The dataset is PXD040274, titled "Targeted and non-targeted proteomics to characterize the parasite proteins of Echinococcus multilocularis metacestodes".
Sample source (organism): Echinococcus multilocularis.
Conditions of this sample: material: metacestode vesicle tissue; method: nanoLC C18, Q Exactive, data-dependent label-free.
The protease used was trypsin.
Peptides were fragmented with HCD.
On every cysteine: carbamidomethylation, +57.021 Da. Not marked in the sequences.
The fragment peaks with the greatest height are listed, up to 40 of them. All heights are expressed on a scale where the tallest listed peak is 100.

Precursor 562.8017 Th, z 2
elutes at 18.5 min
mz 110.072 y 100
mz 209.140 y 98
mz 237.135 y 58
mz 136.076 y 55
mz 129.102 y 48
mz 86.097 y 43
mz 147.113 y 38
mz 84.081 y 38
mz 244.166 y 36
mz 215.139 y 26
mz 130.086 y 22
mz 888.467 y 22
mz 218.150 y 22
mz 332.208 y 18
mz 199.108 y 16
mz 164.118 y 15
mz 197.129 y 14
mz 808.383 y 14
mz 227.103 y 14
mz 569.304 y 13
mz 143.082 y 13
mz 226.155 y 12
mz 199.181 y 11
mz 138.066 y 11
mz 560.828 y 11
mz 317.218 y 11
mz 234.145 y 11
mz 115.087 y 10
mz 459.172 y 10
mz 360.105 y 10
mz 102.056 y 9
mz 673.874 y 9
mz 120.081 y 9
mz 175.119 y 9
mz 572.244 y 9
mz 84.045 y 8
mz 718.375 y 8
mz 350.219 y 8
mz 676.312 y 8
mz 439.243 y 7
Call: HVLVDEDVAK (confident, 99%)
Matched intensity: 65%
Bond coverage: 6 of 9
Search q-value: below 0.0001
Protein match: Integrin linked protein kinase (EmuJ_000954100, A0A068YEV4)
Residues: 334-343
Species: Echinococcus multilocularis
Neutral mass: 1123.589 Da
Stretches of unproven order: H1-V2, D5-D7
Ions assigned: 147.113 (y1+); 218.150 (y2+); 317.218 (y3+); 676.312 (y6+); 888.467 (y8+); 237.135 (b2+); 350.219 (b3+); 808.383 (b7+); 129.102 (y1-H2O+); 130.086 (y1-NH3+); 332.208 (b3-H2O+); 209.140 (a2+); 360.105 (DED internal); 459.172 (VDED internal); 84.045 (imm(E-H2O)); 84.081 (imm(K-NH3)); 86.097 (imm(L/I)); 102.056 (imm(E)); 110.072 (imm(H))